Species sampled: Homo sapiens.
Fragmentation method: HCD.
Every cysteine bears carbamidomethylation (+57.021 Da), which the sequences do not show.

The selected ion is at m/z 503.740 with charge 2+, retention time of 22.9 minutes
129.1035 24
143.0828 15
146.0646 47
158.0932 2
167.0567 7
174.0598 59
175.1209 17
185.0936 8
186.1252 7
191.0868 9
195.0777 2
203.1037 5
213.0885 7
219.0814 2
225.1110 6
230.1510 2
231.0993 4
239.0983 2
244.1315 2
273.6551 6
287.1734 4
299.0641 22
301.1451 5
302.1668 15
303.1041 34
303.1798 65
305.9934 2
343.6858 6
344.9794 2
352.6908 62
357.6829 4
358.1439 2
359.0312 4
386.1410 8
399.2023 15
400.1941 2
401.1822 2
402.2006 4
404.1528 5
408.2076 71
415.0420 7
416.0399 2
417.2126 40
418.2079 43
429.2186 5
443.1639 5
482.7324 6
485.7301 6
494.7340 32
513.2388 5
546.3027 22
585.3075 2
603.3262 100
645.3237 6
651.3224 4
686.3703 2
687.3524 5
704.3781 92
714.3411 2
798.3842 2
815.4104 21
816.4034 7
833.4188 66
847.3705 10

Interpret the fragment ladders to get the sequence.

Precursor record: m/z 503.740 | charge 2+ | neutral mass 1005.465 Da.

The y-ion series, read from the C-terminus, with a start of 19.018 (water plus a proton):
y1 175.1209: +156.1031 = R
y 303.1798: +128.0589 = a mass that would fit Q, or A + G
y 418.2079: +115.0281 = D
y 546.3027: +128.0948 = K
y 603.3262: +57.0235 = G
y 704.3781: +101.0519 = T
y 833.4188: +129.0407 = E
Last y ion to MH+: 173.05 = M with the terminal +42.01

Reading the b ions from the N-terminus, with a proton (1.007) as the start:
b1 174.0598: +173.0525 = M with the terminal +42.01
b2 303.1041: +129.0443 = E
b3 404.1528: +101.0487 = T

What the steps support is [+42.0106]-METGKD{128.0589}R; they leave the rest open.

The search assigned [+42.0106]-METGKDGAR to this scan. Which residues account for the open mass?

GA accounts for the 128.0589 gap (calc. 128.059).
The peptide's calculated mass is 1005.455 Da.

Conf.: near certain, 99%
Interpreted peaks:
y1: 175.1209
y3: 303.1798
y4: 418.2079
y5: 546.3027
y5 2+: 273.6551
y6: 603.3262
y6 2+: 302.1668
y7: 704.3781
y7 2+: 352.6908
y8: 833.4188
y8 2+: 417.2126
b1: 174.0598
b2: 303.1041
b3: 404.1528
y1-NH3: 158.0932
y4-H2O: 400.1941
y4-NH3: 401.1822
y7-H2O: 686.3703
y7-NH3: 687.3524
y7-H2O 2+: 343.6858
y8-H2O: 815.4104
y8-H2O 2+: 408.2076
b3-H2O: 386.1410
b4-H2O: 443.1639
a1: 146.0646
parent-H2O 2+: 494.7340
GK internal: 186.1252
ET-CO internal: 203.1037
ET-H2O internal: 213.0885
ET internal: 231.0993
KD internal: 244.1315
TGK internal: 287.1734
TGKD internal: 402.2006